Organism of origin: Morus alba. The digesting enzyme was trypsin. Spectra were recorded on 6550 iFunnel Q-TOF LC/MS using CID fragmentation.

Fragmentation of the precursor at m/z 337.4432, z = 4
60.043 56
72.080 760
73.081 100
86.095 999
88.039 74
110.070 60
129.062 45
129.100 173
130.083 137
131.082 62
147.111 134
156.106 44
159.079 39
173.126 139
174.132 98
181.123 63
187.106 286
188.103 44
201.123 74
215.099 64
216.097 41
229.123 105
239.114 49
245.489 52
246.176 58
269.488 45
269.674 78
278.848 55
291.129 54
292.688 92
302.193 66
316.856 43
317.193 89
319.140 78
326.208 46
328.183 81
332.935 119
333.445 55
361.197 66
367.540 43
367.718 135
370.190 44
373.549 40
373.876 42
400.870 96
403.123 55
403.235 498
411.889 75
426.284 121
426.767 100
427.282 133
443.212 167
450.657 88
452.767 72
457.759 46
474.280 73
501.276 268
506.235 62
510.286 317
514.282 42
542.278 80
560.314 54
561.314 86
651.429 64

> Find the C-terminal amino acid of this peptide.
Lysine [K].

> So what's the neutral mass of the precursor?
1345.744 Da, found by subtracting 1.00728 from the m/z and multiplying the difference by 4.

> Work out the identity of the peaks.
147.111	y1 +K
246.176	y2 +V
317.193	y5²⁺ +HIH
367.718	y6²⁺ +T
403.235	y7²⁺ +A
452.767	y8²⁺ +V
510.286	y9²⁺ +D
373.549	y10³⁺ +V
411.889	y11³⁺ +D
229.123	b2 +LD
328.183	b3 +V
443.212	b4 +D
542.278	b5 +V
130.083	y1-NH3
501.276	y9-H2O²⁺
201.123	a2
514.282	a5
332.935	parent-H2O⁴⁺
239.114	TH internal
72.080	immonium V
86.095	immonium L/I
88.039	immonium D
110.070	immonium H

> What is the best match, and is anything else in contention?
LDVDVATHIHVK (very strong)

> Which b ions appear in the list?
b2, b3, b4 and b5.